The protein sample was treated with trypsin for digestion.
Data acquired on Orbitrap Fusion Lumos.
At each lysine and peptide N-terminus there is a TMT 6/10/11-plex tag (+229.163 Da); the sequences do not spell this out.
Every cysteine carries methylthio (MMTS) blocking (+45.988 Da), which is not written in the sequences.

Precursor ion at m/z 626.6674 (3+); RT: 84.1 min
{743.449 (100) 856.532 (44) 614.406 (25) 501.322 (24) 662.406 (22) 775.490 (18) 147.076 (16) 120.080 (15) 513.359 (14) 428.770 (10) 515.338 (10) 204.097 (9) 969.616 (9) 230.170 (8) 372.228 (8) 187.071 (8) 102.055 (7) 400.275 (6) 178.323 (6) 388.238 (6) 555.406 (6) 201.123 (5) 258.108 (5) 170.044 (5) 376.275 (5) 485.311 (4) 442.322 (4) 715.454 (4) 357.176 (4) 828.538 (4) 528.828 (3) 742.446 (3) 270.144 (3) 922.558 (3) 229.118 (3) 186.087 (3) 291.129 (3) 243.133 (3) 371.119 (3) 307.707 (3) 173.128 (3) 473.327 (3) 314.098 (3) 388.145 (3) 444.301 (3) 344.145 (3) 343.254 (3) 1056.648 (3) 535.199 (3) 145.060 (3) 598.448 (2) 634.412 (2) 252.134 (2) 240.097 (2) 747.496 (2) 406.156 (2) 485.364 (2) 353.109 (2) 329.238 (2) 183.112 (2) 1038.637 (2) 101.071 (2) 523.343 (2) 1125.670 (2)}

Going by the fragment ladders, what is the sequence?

The precursor ion (m/z 626.6674, charge 3+) has a neutral mass of 1876.980 Da.

Reading from the C-terminal end, the y series starts at water plus a proton (19.018):
y1 147.076: +128.058 = Q
y2 204.097: +57.021 = G
y3 291.129: +87.032 = S
y4 406.156: +115.027 = D
y5 535.199: +129.043 = E
Taking the last y ion from MH+ leaves 1342.79 = a stretch that the mass alone does not identify

b series, N-terminal residue first, counted from a proton (1.007):
b2 388.238: +387.231 = possibly A + S, or G + T, after taking off the terminal +229.16 (order not shown)
b3 501.322: +113.084 = L/I
b4 614.406: +113.084 = L/I
b5 743.449: +129.043 = E
b6 856.532: +113.083 = L/I
b7 969.616: +113.084 = L/I
b8 1056.648: +87.032 = S

Across the two ladders, b 1056.648 to the complement of y 535.199: 287.15 = possibly M + R (order not shown)

From these steps alone: (387.231 Da)LLELLS(287.15 Da)EDSGQ. I and L are not distinguished.

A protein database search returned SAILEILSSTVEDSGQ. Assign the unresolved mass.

387.231 Da is [+229.1629]-SA, whose residues add up to 387.232.
287.15 Da is STV, whose residues add up to 287.148.
Calculated mass 1876.983 Da; observed 1876.980 Da.

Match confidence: very strong, 99%
What each peak is: 101.07 = imm(Q), 102.06 = imm(E), 145.06 = internal SG, 147.08 = y(1), 173.13 = internal LS-28, 183.11 = internal LS-18, 186.09 = y(2)-18, 187.07 = y(2)-17, 201.12 = internal LS, 204.10 = y(2), 229.12 = internal VE, 230.17 = tag ion, 243.13 = internal LE, 291.13 = y(3), 344.15 = internal VED, 388.15 = y(4)-18, 388.24 = b(2), 406.16 = y(4), 473.33 = a(3), 501.32 = b(3), 535.20 = y(5), 614.41 = b(4), 715.45 = a(5), 743.45 = b(5), 828.54 = a(6), 856.53 = b(6), 969.62 = b(7), 1038.64 = b(8)-18, 1056.65 = b(8), 1125.67 = b(9)-18